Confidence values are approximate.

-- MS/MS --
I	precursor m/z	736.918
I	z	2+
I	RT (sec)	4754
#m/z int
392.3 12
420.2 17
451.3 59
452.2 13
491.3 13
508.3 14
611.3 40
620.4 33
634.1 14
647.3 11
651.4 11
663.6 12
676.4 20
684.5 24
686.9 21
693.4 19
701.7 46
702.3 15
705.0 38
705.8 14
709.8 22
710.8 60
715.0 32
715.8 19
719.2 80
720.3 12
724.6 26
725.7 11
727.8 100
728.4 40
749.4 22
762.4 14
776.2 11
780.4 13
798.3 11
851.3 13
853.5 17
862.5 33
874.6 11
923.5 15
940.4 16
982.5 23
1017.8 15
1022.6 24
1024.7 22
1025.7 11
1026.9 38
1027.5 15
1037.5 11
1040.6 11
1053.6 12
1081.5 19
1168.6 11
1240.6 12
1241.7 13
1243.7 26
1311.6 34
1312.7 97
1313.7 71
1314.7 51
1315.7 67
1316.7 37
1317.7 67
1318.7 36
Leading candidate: (tmtpro)-DLC(cam)ETVK(tmtpro) (confidence 98%)
PTMs: a TMTpro tag on the N-terminus, carbamidomethylation on C3 and a TMTpro tag on K7
Chemical formula: C51[13C]14H111N11[15N]4O20S
Matched intensity: 18%
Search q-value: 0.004
Protein: Complement C3 (C3, Q2UVX4)
Organism: Bos taurus
Neutral mass: 1471.821 Da
Assigned peaks:
- parent-H2O^2, 727.8
- y1, 451.3
- b6, 1022.6
- b3, 693.4
- b1, 420.2
- y5, 940.4
- b5, 923.5
- y1 iso1, 452.2
- y4, 780.4
- y6, 1053.6
- a1, 392.3
- y3, 651.4

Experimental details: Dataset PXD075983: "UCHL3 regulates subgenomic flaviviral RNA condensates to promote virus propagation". Species: Homo sapiens. Conditions of this sample: strain: HEK293; material: streptavidin pulldown of cell lysate; extract: biotinylated proteins (BASU proximity labelling, streptavidin enrichment); mixed conditions: ZIKV sfRNA-BoxB or control RNA motif, Zika virus or mock infection. Protease used: trypsin. Acquisition details: instrument Q Exactive HF, fragmentation CID. Fragment m/z values are accurate only to about 0.5.